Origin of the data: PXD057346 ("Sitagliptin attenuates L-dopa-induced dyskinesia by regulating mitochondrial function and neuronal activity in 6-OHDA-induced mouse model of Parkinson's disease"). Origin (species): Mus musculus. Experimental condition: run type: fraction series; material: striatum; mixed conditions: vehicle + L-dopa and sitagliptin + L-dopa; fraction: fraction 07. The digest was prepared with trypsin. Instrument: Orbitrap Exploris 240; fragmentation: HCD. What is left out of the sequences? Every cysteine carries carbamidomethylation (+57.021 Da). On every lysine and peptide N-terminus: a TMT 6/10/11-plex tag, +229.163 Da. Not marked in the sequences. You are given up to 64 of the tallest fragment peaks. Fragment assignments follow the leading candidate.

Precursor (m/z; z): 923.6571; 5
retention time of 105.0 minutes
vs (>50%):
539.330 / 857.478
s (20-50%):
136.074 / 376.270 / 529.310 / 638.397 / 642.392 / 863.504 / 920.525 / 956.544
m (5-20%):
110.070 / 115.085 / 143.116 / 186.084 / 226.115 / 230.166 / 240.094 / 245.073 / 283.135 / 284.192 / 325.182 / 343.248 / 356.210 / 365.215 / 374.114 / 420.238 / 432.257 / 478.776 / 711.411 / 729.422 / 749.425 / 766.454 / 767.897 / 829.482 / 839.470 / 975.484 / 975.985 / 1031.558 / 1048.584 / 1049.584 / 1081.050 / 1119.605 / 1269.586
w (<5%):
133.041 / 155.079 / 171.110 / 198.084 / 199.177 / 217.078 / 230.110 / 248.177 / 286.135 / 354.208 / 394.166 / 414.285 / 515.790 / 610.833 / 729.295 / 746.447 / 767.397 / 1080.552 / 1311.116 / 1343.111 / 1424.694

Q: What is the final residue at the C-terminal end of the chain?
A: Lysine, i.e. K.

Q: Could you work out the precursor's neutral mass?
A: 4613.249 Da, calculated as (m/z − 1.00728) × 5.

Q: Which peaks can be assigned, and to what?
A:
376.270  y1
539.330  y2
638.397  y3
766.454  y4
863.504  y5
432.257  y5++
920.525  y6
1048.584  y7
343.248  b1
414.285  b2
529.310  b3
642.392  b4
729.422  b5
857.478  b6
956.544  b7
1119.605  b8
975.484  b15++
1080.552  b17++
749.425  y4-NH3
1031.558  y7-NH3
711.411  b5-H2O
839.470  b6-H2O
829.482  a6
143.116  internal LG-CO
155.079  internal GP
171.110  internal LG
186.084  internal NA
217.078  internal DE-CO
226.115  internal PQ
230.110  internal TQ
245.073  internal DE
283.135  internal QGP
284.192  internal LIG
286.135  internal GID
325.182  internal PQV
374.114  internal DEE
133.041  C(cam) immonium
136.074  Y immonium
230.166  tag ion
975.985  b15++ M+1
1049.584  y7 M+1
1081.050  b17++ M+1

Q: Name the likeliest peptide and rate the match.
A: IADISQVYTQNAEMRPLGCCM[Oxidation]ILIGIDEEQGPQVYK
Estimated confidence: firm, 99%

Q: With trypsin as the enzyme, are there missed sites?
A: None present.

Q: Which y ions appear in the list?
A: y1, y2, y3, y4, y5, y6 and y7.

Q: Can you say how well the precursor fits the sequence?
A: Theoretical m/z 923.6682; mass error -12.0 ppm.